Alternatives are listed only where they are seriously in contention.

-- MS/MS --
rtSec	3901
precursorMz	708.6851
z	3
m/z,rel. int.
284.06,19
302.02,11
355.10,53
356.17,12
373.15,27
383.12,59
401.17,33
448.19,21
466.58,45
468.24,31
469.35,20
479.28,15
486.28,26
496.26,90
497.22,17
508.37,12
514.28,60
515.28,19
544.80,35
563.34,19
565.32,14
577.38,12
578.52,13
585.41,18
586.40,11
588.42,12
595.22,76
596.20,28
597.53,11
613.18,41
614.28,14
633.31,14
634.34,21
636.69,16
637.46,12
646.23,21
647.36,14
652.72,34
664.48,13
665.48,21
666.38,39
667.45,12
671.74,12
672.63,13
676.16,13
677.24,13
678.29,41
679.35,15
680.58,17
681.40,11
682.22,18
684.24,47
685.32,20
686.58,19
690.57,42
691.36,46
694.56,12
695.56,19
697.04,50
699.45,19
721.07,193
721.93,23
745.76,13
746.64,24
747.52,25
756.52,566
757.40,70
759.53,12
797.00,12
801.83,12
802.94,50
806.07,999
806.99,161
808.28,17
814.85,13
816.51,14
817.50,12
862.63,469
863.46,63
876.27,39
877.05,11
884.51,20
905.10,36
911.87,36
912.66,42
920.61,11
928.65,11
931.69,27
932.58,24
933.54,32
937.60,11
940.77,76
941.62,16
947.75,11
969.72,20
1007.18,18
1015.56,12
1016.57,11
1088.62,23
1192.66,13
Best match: EGDVIVAPAGSIMHLAN(deam)TDGR
Confidence: near certain, 98%
Close rivals: none
Modified residues: deamidation on N17 | Formula: C89H146N26O32S | Share of listed intensity explained: 59% | Bonds covered: 7 of 20 | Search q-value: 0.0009
Peak identities: 806.07 y16^2+, 756.52 y15^2+, 862.63 y17^2+, 721.07 y14^2+, 496.26 b5-18, 595.22 b6-18, 514.28 b5, 383.12 b4-18, 684.24 b7, 613.18 b6, 911.87 y18^2+, 401.17 b4, 596.20 b6-18 isotope, 634.34 y6, 448.19 y4, 685.32 b7 isotope, 515.28 b5 isotope, 497.22 b5-18 isotope, 614.28 b6 isotope

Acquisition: Digest: trypsin. Instrument: LTQ Orbitrap Velos, CID. Low-resolution MS/MS; allow 0.5 m/z on fragment masses.